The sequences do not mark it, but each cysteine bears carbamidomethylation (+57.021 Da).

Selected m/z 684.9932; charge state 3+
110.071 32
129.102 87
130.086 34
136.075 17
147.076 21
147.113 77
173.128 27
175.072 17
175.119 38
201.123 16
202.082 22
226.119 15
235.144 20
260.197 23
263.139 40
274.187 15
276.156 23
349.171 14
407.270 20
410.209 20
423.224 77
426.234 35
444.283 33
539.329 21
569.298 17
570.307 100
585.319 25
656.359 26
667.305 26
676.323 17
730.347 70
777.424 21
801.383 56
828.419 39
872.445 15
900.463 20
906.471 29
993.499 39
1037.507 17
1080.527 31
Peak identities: 175.119 = y1, 730.347 = y7, 801.383 = y8, 1037.507 = y10, 201.123 = b2, 173.128 = a2, 202.082 = internal SGG, 226.119 = internal APG, 110.071 = immonium H
Candidate sequences:
- LSGGSGSDLQNHVAPGSGQER (fairly confident, 90%)
Monoisotopic mass: 2051.9621 Da | Error: -2.1 ppm | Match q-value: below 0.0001 | Source protein: Histone-lysine N-methyltransferase 2D (Kmt2d, Q6PDK2) | Location: 3459-3479 | Species: Mus musculus | Precursor neutral mass: 2051.958 Da | Stretches of unproven order: L1-S2, G3-N11, H12-V13, P15-E20

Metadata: Sample from Mus musculus. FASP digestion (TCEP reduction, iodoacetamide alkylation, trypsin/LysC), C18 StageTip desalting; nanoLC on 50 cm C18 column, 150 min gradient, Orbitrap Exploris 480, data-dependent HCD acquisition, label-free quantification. Proteolysis: trypsin. Data were collected with HCD fragmentation on Orbitrap Exploris 480.